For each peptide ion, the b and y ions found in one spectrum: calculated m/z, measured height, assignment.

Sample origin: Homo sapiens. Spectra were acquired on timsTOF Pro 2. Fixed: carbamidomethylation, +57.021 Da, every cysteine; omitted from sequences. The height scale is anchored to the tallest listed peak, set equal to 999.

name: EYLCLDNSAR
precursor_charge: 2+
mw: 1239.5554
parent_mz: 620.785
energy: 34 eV
mz: [333.188, 406.197, 447.231, 562.258, 566.228, 675.342, 835.373, 948.457, 995.414, 1111.520]
intensity: [567, 497, 621, 393, 621, 581, 999, 393, 661, 691]
annotation: ["y_3", "b_3", "y_4", "y_5", "b_4", "y_6", "y_7", "y_8", "b_8", "y_9"]

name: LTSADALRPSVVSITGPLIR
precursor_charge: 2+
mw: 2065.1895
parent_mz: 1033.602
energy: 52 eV
mz: [401.287, 488.235, 498.340, 555.361, 828.457, 856.525, 1054.662, 1210.679, 1238.747]
intensity: [397, 248, 999, 517, 346, 38, 158, 90, 192]
annotation: ["y_3", "b_5", "y_4", "y_5", "b_8", "y_8", "y_10", "b_12", "y_12"]

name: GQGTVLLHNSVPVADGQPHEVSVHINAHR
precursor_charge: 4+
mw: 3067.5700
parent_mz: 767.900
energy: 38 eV
mz: [374.204, 443.225, 467.254, 497.258, 556.309, 649.839, 698.366, 747.401, 790.906, 806.452, 848.419, 883.938, 933.472, 933.501, 981.998, 1007.527, 1031.532, 1032.570, 1106.595, 1200.599, 1298.671, 1373.754, 1395.724]
intensity: [993, 490, 793, 535, 548, 935, 999, 561, 561, 354, 406, 522, 935, 554, 638, 509, 516, 574, 335, 361, 445, 503, 361]
annotation: ["y_6++", "b_5", "y_8++", "y_4", "b_6", "y_11++", "y_12++", "y_6", "y_14++", "b_8", "y_15++", "y_16++", "y_17++", "y_8", "y_18++", "b_10", "y_19++", "y_9", "b_11", "y_22++", "y_11", "b_14", "y_12"]

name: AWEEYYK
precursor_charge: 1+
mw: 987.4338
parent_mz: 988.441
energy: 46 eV
mz: [473.239, 516.209, 602.282, 679.272, 731.325, 842.336]
intensity: [278, 336, 502, 999, 317, 288]
annotation: ["y_3", "b_4", "y_4", "b_5", "y_5", "b_6"]

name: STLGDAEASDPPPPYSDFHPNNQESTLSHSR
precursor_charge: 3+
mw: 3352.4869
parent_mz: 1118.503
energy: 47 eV
mz: [474.219, 545.257, 745.336, 832.368, 947.395, 1107.004, 1204.057, 1305.086]
intensity: [999, 532, 691, 121, 84, 476, 765, 616]
annotation: ["b_5", "b_6", "b_8", "b_9", "b_10", "y_19++", "y_21++", "y_23++"]